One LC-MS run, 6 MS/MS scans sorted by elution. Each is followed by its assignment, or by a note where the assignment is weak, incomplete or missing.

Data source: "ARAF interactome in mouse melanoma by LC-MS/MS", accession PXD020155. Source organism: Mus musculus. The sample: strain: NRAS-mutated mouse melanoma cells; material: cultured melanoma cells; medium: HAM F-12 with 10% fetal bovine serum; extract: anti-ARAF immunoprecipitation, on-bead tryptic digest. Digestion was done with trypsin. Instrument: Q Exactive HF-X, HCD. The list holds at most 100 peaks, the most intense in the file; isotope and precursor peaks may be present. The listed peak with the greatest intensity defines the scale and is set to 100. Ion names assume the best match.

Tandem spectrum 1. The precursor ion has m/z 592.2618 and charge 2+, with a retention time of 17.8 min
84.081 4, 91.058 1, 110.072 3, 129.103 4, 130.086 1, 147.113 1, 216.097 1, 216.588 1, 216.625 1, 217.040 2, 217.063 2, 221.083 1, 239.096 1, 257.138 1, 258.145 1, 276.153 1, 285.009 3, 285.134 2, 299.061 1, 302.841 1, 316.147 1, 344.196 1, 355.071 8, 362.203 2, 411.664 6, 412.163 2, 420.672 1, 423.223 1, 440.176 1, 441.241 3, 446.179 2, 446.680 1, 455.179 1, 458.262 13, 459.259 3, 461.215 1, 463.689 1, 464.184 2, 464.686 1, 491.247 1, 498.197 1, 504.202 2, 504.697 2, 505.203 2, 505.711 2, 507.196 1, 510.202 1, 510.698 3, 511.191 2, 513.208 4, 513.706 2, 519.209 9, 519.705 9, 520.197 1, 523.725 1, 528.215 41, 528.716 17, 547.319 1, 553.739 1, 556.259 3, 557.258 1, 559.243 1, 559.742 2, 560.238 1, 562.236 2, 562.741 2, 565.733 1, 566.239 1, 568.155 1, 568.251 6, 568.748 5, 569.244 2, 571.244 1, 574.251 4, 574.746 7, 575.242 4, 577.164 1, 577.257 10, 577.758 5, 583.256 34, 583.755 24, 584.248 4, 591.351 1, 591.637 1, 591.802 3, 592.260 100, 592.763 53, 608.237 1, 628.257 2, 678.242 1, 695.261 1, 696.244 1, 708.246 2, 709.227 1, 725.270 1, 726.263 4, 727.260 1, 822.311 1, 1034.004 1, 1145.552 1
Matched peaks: 592.26 = p^2 | 592.76 = p^2+i | 583.26 = p-H2O^2 | 583.76 = p-H2O^2+i | 519.21 = b8^2 | 411.66 = b6^2 | 129.10 = y1-H2O | 726.26 = y6-NH3 | 84.08 = imm K-NH3 | 441.24 = b3 | 510.70 = b8-NH3^2 | 110.07 = imm H | 556.26 = b4 | 285.13 = b2 | 628.26 = y5 | 446.18 = b7-H2O^2 | 511.19 = y4-H2O | 412.16 = b6^2+i | 362.20 = y3 | 455.18 = b7^2 | 147.11 = y1 | 822.31 = b6 | 510.20 = b8-H2O^2 | 258.15 = y2-NH3 | 557.26 = b4+i | 727.26 = y6-NH3+i | 257.14 = a2 | 523.73 = y8^2 | 423.22 = b3-H2O | 725.27 = y6-H2O | 344.20 = y3-H2O | 130.09 = y1-NH3 | 446.68 = b7-H2O^2+i
Leading candidate: HFRDVESQK and a calcium ion in place of two protons (+37.947 Da), position not fixed by the fragments
Confidence in the match: good, 90%

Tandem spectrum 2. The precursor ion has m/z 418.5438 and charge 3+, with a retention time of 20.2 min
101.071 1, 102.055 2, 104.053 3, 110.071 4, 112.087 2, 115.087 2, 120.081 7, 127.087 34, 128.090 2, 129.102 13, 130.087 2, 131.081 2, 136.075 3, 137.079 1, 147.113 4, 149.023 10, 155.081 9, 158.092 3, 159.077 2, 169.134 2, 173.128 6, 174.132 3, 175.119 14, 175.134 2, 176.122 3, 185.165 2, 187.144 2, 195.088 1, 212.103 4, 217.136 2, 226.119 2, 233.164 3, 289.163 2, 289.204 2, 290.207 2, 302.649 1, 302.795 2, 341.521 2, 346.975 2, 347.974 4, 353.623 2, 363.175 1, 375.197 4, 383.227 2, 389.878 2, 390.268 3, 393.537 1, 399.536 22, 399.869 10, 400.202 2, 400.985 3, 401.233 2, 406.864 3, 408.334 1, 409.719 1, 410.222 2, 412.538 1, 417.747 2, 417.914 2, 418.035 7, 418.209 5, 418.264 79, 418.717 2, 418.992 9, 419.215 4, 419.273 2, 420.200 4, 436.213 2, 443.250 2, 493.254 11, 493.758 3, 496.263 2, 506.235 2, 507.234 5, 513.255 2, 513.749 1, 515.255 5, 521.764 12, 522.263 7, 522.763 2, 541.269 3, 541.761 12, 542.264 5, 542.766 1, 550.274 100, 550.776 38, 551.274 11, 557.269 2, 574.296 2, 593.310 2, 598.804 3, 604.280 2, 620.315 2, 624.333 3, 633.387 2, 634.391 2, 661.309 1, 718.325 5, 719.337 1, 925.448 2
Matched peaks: 550.27 = y12^2 | 550.78 = y12^2+i | 127.09 = a2 | 399.54 = y13^3 | 175.12 = y1 | 541.76 = y12-NH3^2 | 521.76 = y11^2 | 493.25 = y10^2 | 551.27 = y12^2+2i | 399.87 = y13^3+i | 155.08 = b2 | 522.26 = y11^2+i | 542.26 = y12-NH3^2+i | 507.23 = y5 | 718.33 = y8 | 212.10 = b3 | 420.20 = y4 | 541.27 = y12-H2O^2 | 176.12 = y1+i | 493.76 = y10^2+i | 598.80 = y13^2 | 104.05 = imm M | 158.09 = y1-NH3 | 112.09 = imm R-NH3 | 593.31 = b7 | 400.20 = y13^3+2i | 128.09 = a2+i | 436.21 = y9-NH3^2 | 522.76 = y11^2+2i | 513.26 = y11-NH3^2 | 604.28 = y6 | 542.77 = y12-NH3^2+2i | 661.31 = y7 | 412.54 = p-H2O^3 | 302.65 = y6^2
Leading candidate: GPGGPR[Methyl]GGPSGGMR
Confidence in the match: good, 85%
Stretches of unproven order: P5-R6, G11-M13

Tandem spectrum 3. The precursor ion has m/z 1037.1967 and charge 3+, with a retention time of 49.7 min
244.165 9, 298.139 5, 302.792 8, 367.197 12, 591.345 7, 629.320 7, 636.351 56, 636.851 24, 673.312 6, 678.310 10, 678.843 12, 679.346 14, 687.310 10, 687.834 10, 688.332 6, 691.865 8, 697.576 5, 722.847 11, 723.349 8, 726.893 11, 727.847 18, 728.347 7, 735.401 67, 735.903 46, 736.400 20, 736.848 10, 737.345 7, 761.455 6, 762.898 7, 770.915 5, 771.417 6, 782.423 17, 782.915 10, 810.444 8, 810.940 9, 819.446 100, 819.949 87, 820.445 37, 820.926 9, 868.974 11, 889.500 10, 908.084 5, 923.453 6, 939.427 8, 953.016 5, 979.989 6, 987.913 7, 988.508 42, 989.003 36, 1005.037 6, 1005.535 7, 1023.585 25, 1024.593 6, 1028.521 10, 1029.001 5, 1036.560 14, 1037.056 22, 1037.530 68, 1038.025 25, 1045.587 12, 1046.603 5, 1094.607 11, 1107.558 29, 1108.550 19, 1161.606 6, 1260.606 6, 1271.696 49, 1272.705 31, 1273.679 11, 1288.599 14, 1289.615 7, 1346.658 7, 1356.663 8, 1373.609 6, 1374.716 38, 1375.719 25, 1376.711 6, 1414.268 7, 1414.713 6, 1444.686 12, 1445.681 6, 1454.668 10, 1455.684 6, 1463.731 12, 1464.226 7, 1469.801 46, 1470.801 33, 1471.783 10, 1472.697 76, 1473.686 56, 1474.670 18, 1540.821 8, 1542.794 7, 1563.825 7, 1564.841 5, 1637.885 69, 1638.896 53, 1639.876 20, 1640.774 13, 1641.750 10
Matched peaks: 819.45 = y16^2 | 819.95 = y16^2+i | 1472.70 = b14 | 1637.89 = y16 | 735.40 = y14^2 | 636.35 = y12^2 | 1638.90 = y16+i | 1271.70 = y12 | 735.90 = y14^2+i | 1469.80 = y14 | 1374.72 = b14-H3PO4 | 820.45 = y16^2+2i | 1470.80 = y14+i | 1272.71 = y12+i | 1107.56 = b11-H3PO4 | 1375.72 = b14-H3PO4+i | 636.85 = y12^2+i | 1639.88 = b17-H3PO4 | 736.40 = y14^2+2i | 727.85 = b14-H2O^2 | 1640.77 = b16 | 1444.69 = a14 | 367.20 = PAPT internal | 1045.59 = y10 | 868.97 = y17^2 | 726.89 = y14-NH3^2 | 1471.78 = b15-H3PO4 | 1454.67 = b14-H2O | 687.31 = b13^2 | 736.85 = b14^2 | 889.50 = y8 | 678.31 = b13-H2O^2 | 810.94 = y16-H2O^2+i | 810.44 = y16-H2O^2 | 1356.66 = y26-NH3^2 | 1540.82 = y15 | 591.35 = y5 | 737.35 = b14^2+i | 728.35 = b14-H2O^2+i | 1542.79 = b16-H3PO4 | 1414.27 = y28-H3PO4^2 | 1373.61 = b13 | 1161.61 = b24-H3PO4^2 | 1414.71 = y27^2 | 761.46 = y7 | 1445.68 = a14+i | 771.42 = y15^2+i | 770.92 = y15^2 | 953.02 = y19^2
Leading candidate: SPPVSVNRNSS[Phospho]PAVPAPTPEGVQAVNTTKK
Confidence in the match: tentative, 60%
Runners-up: SPPVSVNRNS[Phospho]SPAVPAPTPEGVQAVNTTKK - speculative, 35%
Same sequence; the site is what is uncertain.

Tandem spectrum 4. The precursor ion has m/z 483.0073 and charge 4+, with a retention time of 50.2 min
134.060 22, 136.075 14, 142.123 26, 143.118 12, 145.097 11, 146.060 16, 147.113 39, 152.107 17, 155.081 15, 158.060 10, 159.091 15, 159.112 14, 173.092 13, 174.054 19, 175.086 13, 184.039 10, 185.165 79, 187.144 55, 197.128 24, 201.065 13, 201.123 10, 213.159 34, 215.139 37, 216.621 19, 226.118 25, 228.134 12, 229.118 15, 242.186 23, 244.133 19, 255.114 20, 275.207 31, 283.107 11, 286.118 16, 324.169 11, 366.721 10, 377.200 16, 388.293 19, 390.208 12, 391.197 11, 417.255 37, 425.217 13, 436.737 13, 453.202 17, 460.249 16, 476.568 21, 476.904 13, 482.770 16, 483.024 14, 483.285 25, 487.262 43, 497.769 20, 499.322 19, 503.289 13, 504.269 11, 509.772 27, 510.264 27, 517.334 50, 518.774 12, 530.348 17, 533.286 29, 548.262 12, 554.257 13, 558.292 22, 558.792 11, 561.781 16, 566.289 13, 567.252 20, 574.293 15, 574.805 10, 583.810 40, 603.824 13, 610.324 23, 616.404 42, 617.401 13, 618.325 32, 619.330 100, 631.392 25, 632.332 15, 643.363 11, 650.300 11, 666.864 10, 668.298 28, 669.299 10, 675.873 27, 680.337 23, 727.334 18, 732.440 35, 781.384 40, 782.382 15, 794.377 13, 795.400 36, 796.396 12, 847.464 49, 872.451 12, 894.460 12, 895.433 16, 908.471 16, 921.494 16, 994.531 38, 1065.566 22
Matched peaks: 187.14 = a2 | 517.33 = y4 | 616.40 = y5 | 781.38 = b7 | 147.11 = y1 | 215.14 = b2 | 275.21 = y2 | 510.26 = y12^3 | 197.13 = b2-H2O | 388.29 = y3 | 499.32 = y4-H2O | 921.49 = y7 | 908.47 = y15^2 | 159.09 = imm W | 782.38 = b7+i | 425.22 = TSVH internal | 894.46 = b8 | 324.17 = SVH internal | 391.20 = b7^2
Leading candidate: LTSVHENLNSW[Dioxidation]VELKK
Confidence in the match: good, 85%
Stretches of unproven order: S3-V4, H5-N7, S10-W11

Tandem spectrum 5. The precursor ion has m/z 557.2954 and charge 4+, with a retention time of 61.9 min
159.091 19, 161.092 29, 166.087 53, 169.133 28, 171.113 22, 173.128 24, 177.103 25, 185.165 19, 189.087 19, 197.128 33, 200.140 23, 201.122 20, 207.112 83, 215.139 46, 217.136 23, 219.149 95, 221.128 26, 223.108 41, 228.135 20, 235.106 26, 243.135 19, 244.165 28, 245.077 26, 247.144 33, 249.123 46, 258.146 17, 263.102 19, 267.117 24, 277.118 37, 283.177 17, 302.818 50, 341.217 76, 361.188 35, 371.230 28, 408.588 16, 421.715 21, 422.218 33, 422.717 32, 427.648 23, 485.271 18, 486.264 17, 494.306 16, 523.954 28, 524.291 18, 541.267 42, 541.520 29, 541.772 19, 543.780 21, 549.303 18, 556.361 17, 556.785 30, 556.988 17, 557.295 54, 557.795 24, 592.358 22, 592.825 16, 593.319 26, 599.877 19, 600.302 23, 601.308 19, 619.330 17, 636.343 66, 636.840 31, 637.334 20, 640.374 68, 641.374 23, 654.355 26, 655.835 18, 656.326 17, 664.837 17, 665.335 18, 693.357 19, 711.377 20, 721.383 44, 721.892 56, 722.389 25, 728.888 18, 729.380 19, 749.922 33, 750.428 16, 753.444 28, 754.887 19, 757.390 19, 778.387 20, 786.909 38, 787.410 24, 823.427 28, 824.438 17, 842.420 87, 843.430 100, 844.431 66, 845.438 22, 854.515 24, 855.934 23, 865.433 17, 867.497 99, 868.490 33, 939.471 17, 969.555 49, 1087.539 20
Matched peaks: 842.42 = b8 | 636.34 = y12^2 | 557.30 = p^4 | 969.56 = y9 | 721.38 = y14^2 | 541.27 = b5 | 786.91 = y15^2 | 636.84 = y12^2+i | 654.36 = b6 | 854.52 = y8 | 787.41 = y15^2+i | 778.39 = y15-NH3^2 | 485.27 = y9^2 | 549.30 = y10^2 | 592.83 = y11^2
Leading candidate: TENPVIMGLSSQN[Deamidated]GQLRGPVK
Confidence in the match: good, 95%
Stretches of unproven order: T1-V5, G14-K21

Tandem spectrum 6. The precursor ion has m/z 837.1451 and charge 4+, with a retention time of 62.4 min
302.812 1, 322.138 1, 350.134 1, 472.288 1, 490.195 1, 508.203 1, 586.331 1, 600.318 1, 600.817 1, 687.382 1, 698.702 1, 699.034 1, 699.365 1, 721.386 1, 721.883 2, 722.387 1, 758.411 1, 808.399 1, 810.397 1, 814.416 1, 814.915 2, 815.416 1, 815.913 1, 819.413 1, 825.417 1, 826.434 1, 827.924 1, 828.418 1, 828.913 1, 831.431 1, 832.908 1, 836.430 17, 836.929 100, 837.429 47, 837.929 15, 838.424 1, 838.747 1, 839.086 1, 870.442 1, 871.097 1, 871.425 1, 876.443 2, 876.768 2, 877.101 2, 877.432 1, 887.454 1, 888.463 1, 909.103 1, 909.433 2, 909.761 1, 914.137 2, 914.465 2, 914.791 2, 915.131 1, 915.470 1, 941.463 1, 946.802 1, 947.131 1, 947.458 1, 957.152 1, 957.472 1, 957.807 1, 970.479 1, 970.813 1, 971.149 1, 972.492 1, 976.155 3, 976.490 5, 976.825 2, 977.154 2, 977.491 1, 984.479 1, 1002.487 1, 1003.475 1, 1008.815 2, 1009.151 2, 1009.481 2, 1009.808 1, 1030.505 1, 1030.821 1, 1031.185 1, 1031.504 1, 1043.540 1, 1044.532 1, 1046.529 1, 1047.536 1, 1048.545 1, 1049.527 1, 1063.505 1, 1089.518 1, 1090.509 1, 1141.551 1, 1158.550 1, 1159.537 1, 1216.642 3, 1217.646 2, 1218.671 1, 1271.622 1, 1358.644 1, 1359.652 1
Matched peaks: 1009.15 = y28^3+i | 909.43 = y25^3+i | 1008.82 = y28^3 | 1009.48 = y28^3+2i | 909.10 = y25^3 | 947.13 = y26^3+i | 909.76 = y25^3+2i | 1089.52 = y10 | 472.29 = y4 | 947.46 = y26^3+2i | 887.45 = y8 | 946.80 = y26^3 | 1358.64 = y13-H3PO4 | 687.38 = y6 | 1009.81 = y28^3+3i | 1158.55 = y11-H3PO4 | 758.41 = y7 | 508.20 = b5 | 350.13 = YGE internal | 1359.65 = y13-H3PO4+i | 1002.49 = y9 | 322.14 = b3 | 1271.62 = y12-H3PO4 | 870.44 = y8-NH3 | 490.20 = b5-H2O | 984.48 = y9-H2O | 586.33 = y5 | 888.46 = y8+i
Leading candidate: TGYGEINGNAGEREISLKSLS[Phospho]SDEATNPISR
Confidence in the match: good, 95%
Stretches of unproven order: T1-Y3, G4-E5, N7-S21, P28-R31